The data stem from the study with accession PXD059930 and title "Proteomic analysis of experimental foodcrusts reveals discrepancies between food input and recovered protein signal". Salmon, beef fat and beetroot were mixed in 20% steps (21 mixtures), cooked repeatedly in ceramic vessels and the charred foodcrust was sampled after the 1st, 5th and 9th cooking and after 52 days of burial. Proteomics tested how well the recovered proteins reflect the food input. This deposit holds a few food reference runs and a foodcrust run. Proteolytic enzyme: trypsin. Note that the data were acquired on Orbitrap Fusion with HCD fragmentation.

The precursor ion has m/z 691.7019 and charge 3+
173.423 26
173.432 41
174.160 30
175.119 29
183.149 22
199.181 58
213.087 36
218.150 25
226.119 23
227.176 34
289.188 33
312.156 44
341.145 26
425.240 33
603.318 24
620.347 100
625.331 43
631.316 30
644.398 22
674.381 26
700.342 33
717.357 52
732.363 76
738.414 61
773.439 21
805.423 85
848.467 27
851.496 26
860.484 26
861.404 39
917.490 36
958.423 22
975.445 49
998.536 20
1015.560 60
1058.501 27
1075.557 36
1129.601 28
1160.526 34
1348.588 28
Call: ANKPDVILM(ox)GTGSELEIAAK [99%]
Cleavages seen: 9 of 19
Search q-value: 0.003
Measured neutral mass: 2072.084 Da
Residues the ladder does not order: A1-V6, G10-T11, G12-S13, L15-I17, A19-K20
Labelled peaks: {"218.15": "y2", "289.19": "y3", "312.16": "PDV internal", "425.24": "PDVI internal", "625.33": "b6", "644.40": "y6", "738.41": "b7", "773.44": "y7", "851.50": "b8", "917.49": "y9", "998.54": "b9", "1075.56": "y11"}
Probable co-eluting peptide: ILTAVVQGMNANETNNEVR, charge 3, m/z 691.68; its peaks: y1 175.12, b2 227.18, y5 631.32, y6 732.36, y7 861.40, y8 975.45, y10 1160.53, y12 1348.59